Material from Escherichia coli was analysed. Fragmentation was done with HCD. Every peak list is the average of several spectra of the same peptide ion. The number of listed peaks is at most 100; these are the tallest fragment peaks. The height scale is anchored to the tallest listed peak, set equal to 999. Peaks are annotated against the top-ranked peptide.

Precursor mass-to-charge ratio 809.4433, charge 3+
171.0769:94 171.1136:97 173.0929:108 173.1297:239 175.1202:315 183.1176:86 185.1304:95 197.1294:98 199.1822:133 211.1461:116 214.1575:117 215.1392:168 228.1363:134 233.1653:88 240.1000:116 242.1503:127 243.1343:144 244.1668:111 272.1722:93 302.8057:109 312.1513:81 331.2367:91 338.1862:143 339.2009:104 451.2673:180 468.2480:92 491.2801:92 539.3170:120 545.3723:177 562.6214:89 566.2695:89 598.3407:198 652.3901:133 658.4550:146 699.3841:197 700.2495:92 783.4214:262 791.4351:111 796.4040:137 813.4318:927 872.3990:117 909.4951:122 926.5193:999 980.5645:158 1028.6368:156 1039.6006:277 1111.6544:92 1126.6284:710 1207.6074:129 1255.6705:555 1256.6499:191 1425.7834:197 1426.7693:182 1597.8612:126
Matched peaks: y1 at 175.1202, y2 at 338.1862, y3 at 451.2673, y4 at 598.3407, y5 at 699.3841, y6 at 813.4318, y7 at 926.5193, y8 at 1039.6006, y9 at 1126.6284, y10 at 1255.6705, y12 at 1425.7834, y14 at 1597.8612, y6-17 at 796.4040, y7-17 at 909.4951, internal GI at 171.1136, internal TA at 173.0929, internal PL at 211.1461, internal IE-28 at 215.1392, internal LN at 228.1363, internal AGI at 242.1503, internal IE at 243.1343, internal PLVTAG at 539.3170, y12 13C at 1426.7693
First choice: M[+15.9949]PFKPLVTAGIESLLNTFLYR [95%]
Mods: oxidation on M1; Molecular formula: C114H180N26O30S; Protein: Ubiquinone biosynthesis accessory factor UbiJ (ubiJ, P0ADP7); Location: 1-21; Residues the ladder does not order: M1-V7, T8-A9, G10-I11